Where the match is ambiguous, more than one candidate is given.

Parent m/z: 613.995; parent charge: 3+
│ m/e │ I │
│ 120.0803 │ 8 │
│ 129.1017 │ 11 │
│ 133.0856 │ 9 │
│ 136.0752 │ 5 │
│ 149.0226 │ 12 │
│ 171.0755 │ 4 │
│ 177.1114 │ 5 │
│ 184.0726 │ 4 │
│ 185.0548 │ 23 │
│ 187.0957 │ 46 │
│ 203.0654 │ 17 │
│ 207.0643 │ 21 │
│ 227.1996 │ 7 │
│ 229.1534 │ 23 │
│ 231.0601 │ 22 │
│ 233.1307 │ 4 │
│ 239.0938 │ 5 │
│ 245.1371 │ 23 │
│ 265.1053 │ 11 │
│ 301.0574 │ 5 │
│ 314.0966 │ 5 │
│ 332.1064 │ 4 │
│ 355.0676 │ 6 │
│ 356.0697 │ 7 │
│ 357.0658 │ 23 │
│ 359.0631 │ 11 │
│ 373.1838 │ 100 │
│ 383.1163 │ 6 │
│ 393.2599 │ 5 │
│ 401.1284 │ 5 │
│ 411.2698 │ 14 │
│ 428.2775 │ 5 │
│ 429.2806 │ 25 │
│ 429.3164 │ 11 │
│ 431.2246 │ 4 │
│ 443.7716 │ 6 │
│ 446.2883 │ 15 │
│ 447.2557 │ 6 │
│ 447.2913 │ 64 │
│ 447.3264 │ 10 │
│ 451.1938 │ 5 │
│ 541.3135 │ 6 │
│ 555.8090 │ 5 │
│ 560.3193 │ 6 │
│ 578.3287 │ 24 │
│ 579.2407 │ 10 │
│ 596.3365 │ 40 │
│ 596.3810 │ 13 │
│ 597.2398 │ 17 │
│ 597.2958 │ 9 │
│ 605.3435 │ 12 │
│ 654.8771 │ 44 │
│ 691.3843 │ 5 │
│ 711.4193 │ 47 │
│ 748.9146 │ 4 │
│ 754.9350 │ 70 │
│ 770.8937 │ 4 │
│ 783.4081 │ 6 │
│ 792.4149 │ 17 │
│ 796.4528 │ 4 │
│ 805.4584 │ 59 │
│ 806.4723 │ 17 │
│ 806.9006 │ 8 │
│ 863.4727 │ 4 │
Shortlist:
1. DDTSIVVRWSRPQAPI (99%)
Modifications: none | Elemental formula: C81H130N24O25 | Monoisotopic mass: 1838.9639 Da | Intensity explained: 35% | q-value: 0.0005 | Neutral mass: 1838.963 Da | Residues the ladder does not order: R8-Q13, P15-I16
Identified fragments: 203.07 [a2] | 229.15 [y2] | 231.06 [b2] | 314.10 [b3-H2O] | 332.11 [b3] | 401.13 [b4-H2O] | 555.81 [y9(2+)] | 596.34 [y10-H2O(2+)] | 605.34 [y10(2+)] | 654.88 [y11(2+)] | 711.42 [y12(2+)] | 754.94 [y13(2+)] | 770.89 [b13(2+)] | 796.45 [y14-H2O(2+)] | 805.46 [y14(2+)]

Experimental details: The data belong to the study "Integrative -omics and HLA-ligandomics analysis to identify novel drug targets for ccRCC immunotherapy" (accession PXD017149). organism=Homo sapiens. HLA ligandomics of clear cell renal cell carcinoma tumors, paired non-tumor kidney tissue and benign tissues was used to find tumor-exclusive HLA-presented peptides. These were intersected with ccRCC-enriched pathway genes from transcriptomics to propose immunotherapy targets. Conditions of this sample: material: tumor tissue; clinical group: clear cell renal cell carcinoma; extract: HLA class II peptides (Tü39 and L243 immunoprecipitation). The peptides were analyzed without enzymatic digestion. Instrument used: LTQ Orbitrap. Fragmentation used: HCD.